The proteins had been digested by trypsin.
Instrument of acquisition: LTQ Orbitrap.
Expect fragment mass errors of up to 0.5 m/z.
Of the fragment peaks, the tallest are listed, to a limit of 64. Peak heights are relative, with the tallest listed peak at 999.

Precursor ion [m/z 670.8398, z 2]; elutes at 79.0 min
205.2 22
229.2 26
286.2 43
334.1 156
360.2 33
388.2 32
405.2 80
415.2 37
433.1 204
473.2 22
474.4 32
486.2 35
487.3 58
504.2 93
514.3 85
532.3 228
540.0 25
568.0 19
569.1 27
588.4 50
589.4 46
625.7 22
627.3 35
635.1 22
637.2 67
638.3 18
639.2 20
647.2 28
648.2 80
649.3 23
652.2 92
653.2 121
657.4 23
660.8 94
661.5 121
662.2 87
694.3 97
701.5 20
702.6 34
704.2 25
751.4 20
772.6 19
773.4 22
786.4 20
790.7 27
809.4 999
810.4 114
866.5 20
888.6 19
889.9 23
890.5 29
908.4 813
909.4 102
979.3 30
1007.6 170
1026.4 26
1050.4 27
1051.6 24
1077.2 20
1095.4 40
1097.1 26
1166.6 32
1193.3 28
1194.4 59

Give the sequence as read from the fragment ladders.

From precursor m/z 670.8398 and charge 2+, the neutral mass comes to 1339.665 Da.

For the y series, read from the C-terminus and start from water plus a proton (19.018):
y? 474.4: +455.4 = unidentified residues
y? 637.2: +162.8 = Y
y? 694.3: +57.1 = G
y? 809.4: +115.1 = D
y? 908.4: +99.0 = V
y? 1007.6: +99.2 = V
Between the last y ion and the whole peptide (MH+): 333.1 = a gap consistent with F + W, or M(+15.99) + W

b series (read from the N-terminus; start 1.007, a proton):
b2 205.2: +204.2 = a gap consistent with F + G, or G + M(+15.99)
b3 334.1: +128.9 = E
b4 433.1: +99.0 = V
b5 532.3: +99.2 = V
b6 647.2: +114.9 = D
b7 704.2: +57.0 = G
b? 1095.4: +391.2 = unidentified residues
b? 1194.4: +99.0 = V
Last b -> MH+ - H2O (whole peptide): 128.3 = K/Q

The complement of y 474.4 lies 228.1 from b 1095.4: a gap consistent with D + L/I, or E + V, or M + P, or N + N

Partial sequence: {204.2}EVVDGY{228.1}V(K/Q).

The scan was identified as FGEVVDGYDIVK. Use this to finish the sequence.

FG weighs 204.090, for the gap of 204.2.
DI weighs 228.111, for the gap of 228.1.
Calculated mass 1339.666 Da; observed 1339.665 Da.

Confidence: 99%
Ions assigned: 205.2 is b(2), 229.2 is y(2)-NH3, 334.1 is b(3), 405.2 is a(4) or y(7)²⁺, 415.2 is b(4)-H2O, 433.1 is b(4), 474.4 is y(4), 504.2 is a(5) or y(9)²⁺, 514.3 is b(5)-H2O, 532.3 is b(5), 637.2 is y(5), 638.3 is y(5) iso1, 647.2 is b(6), 694.3 is y(6), 704.2 is b(7), 809.4 is y(7), 810.4 is y(7) iso1, 890.5 is y(8)-H2O, 908.4 is y(8), 909.4 is y(8) iso1, 1007.6 is y(9), 1095.4 is b(10), 1166.6 is a(11), 1194.4 is b(11)